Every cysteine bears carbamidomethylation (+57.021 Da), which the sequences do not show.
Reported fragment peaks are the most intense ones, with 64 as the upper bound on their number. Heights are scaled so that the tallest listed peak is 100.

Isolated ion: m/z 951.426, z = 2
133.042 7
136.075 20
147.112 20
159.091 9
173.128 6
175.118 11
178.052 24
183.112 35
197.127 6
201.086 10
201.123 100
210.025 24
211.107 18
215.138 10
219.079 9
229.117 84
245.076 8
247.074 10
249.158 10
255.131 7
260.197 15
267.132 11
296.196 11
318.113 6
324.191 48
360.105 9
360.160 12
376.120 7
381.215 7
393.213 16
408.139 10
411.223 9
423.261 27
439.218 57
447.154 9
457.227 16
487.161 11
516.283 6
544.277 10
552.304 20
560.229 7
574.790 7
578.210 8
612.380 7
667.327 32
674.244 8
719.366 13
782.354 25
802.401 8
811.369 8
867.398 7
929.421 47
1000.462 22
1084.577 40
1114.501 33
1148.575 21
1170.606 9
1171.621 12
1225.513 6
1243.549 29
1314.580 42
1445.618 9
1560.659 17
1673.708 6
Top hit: EVLDMAENAFDDEYLK
Confidence in the match: secure
Modified residues: none; Elemental formula: C83H124N18O31S; Calculated mass: 1900.8401 Da; Bonds covered: 14 of 15; Source protein: Ecto-ADP-ribosyltransferase 3 (Art3, Q8R2G4)
Matched peaks:
y1 +K: 147.112
y2 +L: 260.197
y3 +Y: 423.261
y4 +E: 552.304
y5 +D: 667.327
y6 +D: 782.354
y7 +F: 929.421
y8 +A: 1000.462
y9 +N: 1114.501
y10 +E: 1243.549
y11 +A: 1314.580
y12 +M: 1445.618
y13 +D: 1560.659
y14 +L: 1673.708
b2 +EV: 229.117
b4 +LD: 457.227
b2-H2O: 211.107
b3-H2O: 324.191
b4-H2O: 439.218
a2: 201.123
AE internal: 201.086
DM-CO internal: 219.079
DE internal: 245.076
DM internal: 247.074
DMA internal: 318.113
DDE internal: 360.105
LDM internal: 360.160
DEY internal: 408.139
DMAE internal: 447.154
immonium Y: 136.075

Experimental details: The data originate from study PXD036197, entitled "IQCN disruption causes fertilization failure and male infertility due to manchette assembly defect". The sample comes from Mus musculus. Experimental condition: strain: C57BL/6J; material: testis; time: 8 weeks of age; extract: calmodulin immunoprecipitation eluate. Digestion was done with trypsin. Data acquired on Q Exactive HF. Fragments with a clear isotope pattern were recalculated as singly charged ions.